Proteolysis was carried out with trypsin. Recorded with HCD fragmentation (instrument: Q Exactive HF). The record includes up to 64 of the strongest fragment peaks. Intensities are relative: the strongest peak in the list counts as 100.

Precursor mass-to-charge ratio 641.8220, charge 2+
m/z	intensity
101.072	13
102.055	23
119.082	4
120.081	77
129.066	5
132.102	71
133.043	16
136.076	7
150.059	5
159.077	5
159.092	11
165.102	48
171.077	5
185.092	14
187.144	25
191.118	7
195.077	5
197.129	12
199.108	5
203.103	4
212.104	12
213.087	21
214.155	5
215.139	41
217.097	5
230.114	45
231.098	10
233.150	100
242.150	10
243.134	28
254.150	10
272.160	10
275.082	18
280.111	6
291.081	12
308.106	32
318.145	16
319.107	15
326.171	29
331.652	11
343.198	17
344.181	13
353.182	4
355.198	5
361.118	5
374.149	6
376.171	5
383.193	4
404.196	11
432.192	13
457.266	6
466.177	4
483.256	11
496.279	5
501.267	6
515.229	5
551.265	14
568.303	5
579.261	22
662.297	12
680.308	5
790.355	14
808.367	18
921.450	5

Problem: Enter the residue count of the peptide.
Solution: 11 amino acid residues.

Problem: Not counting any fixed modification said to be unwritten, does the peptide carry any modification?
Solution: Yes, list carbamidomethylation on C2.

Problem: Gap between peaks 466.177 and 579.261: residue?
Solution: For a gap of 113.084, the match is leucine or isoleucine (L/I), with residue mass 113.084.

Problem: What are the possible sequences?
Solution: FC[+57.0215]TGLTQIETL
Conf.: 99%

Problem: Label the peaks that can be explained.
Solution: 233.150 y2, 120.081 F immonium, 132.102 y1, 230.114 TQ internal, 215.139 y2-H2O, 308.106 b2, 243.134 IE internal, 102.055 E immonium, 579.261 b5, 213.087 ET-H2O internal, 808.367 b7, 343.198 LTQ internal, 133.043 C(cam) immonium, 319.107 C[+57.0215]TG internal, 790.355 b7-H2O, 551.265 a5, 344.181 y3-H2O, 101.072 Q immonium, 432.192 C[+57.0215]TGL internal, 212.104 TQ-H2O internal, 662.297 b6-H2O, 242.150 QI internal, 254.150 TGL-H2O internal, 272.160 TGL internal, 231.098 ET internal, 280.111 a2, 457.266 y4-H2O, 680.308 b6, 214.155 QI-CO internal, 159.077 TG internal, 921.450 b8, 203.103 ET-CO internal, 466.177 b4

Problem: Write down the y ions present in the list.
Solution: y1 and y2.

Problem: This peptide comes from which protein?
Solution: Creatine kinase B-type (CKB, P12277), residues 253 to 263.

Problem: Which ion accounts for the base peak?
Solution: At m/z 233.150 the ion is y2, which denotes the last 2 residues (TL), charge 1+.

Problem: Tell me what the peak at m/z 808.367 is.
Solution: The peak at m/z 808.367 belongs to b7, i.e. the first 7 residues (FCTGLTQ), charge 1+.